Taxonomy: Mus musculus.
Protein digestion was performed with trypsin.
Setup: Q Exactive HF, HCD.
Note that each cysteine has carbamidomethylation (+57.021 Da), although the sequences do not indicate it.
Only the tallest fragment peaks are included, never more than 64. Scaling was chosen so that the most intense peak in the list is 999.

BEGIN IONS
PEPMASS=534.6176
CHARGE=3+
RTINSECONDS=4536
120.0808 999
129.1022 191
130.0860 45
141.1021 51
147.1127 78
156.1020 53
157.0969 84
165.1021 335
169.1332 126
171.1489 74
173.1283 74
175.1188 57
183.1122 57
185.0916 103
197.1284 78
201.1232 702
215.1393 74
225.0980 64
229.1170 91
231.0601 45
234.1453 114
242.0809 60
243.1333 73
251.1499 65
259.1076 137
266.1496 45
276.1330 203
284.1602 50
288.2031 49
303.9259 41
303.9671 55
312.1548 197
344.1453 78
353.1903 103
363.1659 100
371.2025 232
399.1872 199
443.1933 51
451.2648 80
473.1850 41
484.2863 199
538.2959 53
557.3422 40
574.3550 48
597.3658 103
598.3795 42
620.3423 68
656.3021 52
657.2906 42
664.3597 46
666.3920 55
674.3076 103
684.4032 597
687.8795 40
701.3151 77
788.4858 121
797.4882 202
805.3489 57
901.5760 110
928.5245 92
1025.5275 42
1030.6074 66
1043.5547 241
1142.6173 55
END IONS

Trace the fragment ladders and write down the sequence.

Converting the precursor at m/z 534.6176 (3+) to neutral mass gives 1600.831 Da.

From a start of water plus a proton (19.018), the y ions read from the C-terminal end:
y1 147.1127: +128.0949 = K
y2 234.1453: +87.0326 = S
y3 371.2025: +137.0572 = H
y4 484.2863: +113.0838 = L/I
y5 597.3658: +113.0795 = L/I
y6 684.4032: +87.0374 = S
y7 797.4882: +113.0850 = L/I
y8 928.5245: +131.0363 = M
y9 1043.5547: +115.0302 = D
y10 1142.6173: +99.0626 = V
Gap between the last y ion and the whole peptide (MH+): 459.22 = a gap, not read here

b series, read from the N-terminus, beginning at a proton (1.007):
b2 276.1330: +275.1257 = maybe F + Q, or K + M(+15.99); order not shown
b3 363.1659: +87.0329 = S
b ion 674.3076: +311.1417 = a gap, not read here
b ion 805.3489: +131.0413 = M

The complement of y 1142.6173 lies 97.06 from b 363.1659: P

Combined: <gap 275.1257>SPVDMLSLLHSK. These steps give only the mass of each gap. Any L could be I.

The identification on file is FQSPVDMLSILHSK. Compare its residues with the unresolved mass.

Gap 275.1257 -> FQ (275.127)
Its calculated mass is 1600.828 Da, and the precursor gives 1600.831.

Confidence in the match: 0.99
Peak assignments:
y1 +K	147.1127
y2 +S	234.1453
y3 +H	371.2025
y4 +L	484.2863
y5 +I	597.3658
y6 +S	684.4032
y7 +L	797.4882
y8 +M	928.5245
y9 +D	1043.5547
y10 +V	1142.6173
y11^2+ +P	620.3423
b2 +FQ	276.1330
b3 +S	363.1659
b6 +PVD	674.3076
b7 +M	805.3489
y1-H2O	129.1022
y1-NH3	130.0860
y3-H2O	353.1903
y6-H2O	666.3920
y9-H2O	1025.5275
b2-NH3	259.1076
b4-NH3	443.1933
b6-H2O	656.3021
b6-NH3	657.2906
int SP-CO	157.0969
int PV-CO	169.1332
int LS-CO	173.1283
int LS-H2O	183.1122
int SP	185.0916
int PV	197.1284
int LS	201.1232
int HS	225.0980
int LH	251.1499
int SPV-H2O	266.1496
int SPV	284.1602
int PVD	312.1548
int SPVD	399.1872
int SILH	451.2648
imm F	120.0808
Probably co-isolated: DIDDLELTLAKVEK (3+), giving b2 229.1170, b3 344.1453, y5 574.3550, y7 788.4858, y9 1030.6074